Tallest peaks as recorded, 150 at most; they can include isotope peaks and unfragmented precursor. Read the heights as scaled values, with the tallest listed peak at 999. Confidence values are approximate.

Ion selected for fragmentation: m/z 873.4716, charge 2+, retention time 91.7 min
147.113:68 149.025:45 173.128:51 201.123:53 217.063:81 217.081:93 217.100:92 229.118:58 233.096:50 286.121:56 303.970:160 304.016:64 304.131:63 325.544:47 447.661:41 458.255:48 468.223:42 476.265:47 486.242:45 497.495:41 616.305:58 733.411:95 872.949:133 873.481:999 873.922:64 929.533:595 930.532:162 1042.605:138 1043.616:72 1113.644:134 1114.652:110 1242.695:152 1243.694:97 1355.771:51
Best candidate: MTASLEALPVGTVLTDK
Certainty: 99%
Elemental formula: C76H132N18O26S
Theoretical neutral mass: 1744.9281 Da
Mass error: +0.3 ppm
Intensity explained: 53%
Order taken from the database: M1-T2, P9-V10, G11-V13, L14-D16
Peak annotations:
929.533  y_9
930.532  y_9 iso1
1242.695  y_12
1042.605  y_10
1113.644  y_11
1114.652  y_11 iso1
1243.694  y_12 iso1
733.411  y_7
217.081  int. TD
1043.616  y_10 iso1
147.113  y_1
304.131  b_3
286.121  b_3-H2O
201.123  int. SL
173.128  int. SL-CO
1355.771  y_13
233.096  b_2
458.255  y_4-H2O
476.265  y_4
486.242  b_5-H2O

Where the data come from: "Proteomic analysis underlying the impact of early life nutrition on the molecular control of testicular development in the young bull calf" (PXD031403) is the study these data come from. Sample species: Bos taurus. The protease used was trypsin. Recorded with HCD fragmentation (instrument: Q Exactive).